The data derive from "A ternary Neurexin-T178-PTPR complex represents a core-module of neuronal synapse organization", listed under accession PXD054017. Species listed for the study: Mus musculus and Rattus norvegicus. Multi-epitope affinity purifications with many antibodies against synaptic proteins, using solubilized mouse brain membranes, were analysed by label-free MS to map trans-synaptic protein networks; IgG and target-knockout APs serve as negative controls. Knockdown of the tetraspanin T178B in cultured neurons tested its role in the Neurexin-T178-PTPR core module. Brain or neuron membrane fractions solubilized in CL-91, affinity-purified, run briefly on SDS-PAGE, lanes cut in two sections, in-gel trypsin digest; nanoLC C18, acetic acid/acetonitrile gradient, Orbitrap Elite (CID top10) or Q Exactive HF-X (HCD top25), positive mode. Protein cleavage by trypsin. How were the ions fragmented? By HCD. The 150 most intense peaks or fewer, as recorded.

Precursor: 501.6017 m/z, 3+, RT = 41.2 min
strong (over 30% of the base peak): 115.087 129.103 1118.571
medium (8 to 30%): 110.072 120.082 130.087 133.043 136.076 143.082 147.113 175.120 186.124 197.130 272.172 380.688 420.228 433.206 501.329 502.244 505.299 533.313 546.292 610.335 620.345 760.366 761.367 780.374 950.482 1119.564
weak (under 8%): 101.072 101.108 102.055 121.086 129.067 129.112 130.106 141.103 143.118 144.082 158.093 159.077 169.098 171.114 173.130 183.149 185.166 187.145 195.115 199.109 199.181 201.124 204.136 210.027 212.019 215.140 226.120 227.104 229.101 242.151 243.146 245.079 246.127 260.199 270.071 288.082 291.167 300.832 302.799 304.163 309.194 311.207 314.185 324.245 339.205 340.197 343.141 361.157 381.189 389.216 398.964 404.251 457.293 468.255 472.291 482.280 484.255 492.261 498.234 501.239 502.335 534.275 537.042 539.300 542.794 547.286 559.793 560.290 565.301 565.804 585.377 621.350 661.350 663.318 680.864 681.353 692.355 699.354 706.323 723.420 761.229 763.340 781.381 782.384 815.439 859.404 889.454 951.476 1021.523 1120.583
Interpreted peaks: 147.11 is y1+ | 260.20 is y2+ | 420.23 is y3+ | 533.31 is y4+ | 620.35 is y5+ | 780.37 is y6+ | 950.48 is y8+ | 1021.52 is y9+ | 1118.57 is y10+ | 559.79 is y10++ | 680.86 is y13++ | 143.08 is b2+ | 482.28 is b6+ | 610.34 is b8+ | 723.42 is b9+ | 129.10 is y1-H2O+ | 130.09 is y1-NH3+ | 763.34 is y6-NH3+ | 115.09 is a2+ | 226.12 is PAG internal | 242.15 is AGL internal | 243.15 is GGK internal | 314.19 is AGGK internal | 339.21 is PAGL internal | 340.20 is GGKP internal | 361.16 is LC[Carbamidomethyl]S internal | 101.11 is imm(K) | 133.04 is imm(C(cam)) | 130.11 is y1-H2O+ iso1 | 560.29 is y10++ iso1 | 621.35 is y5+ iso1 | 781.38 is y6+ iso1 | 782.38 is y6+ iso2
Peptide: AAGGKPAGLC[Carbamidomethyl]SLC[Carbamidomethyl]LK - 99%
Taxon: Rattus norvegicus | Measured neutral mass: 1501.783 Da | Residues the ladder does not order: G3-K5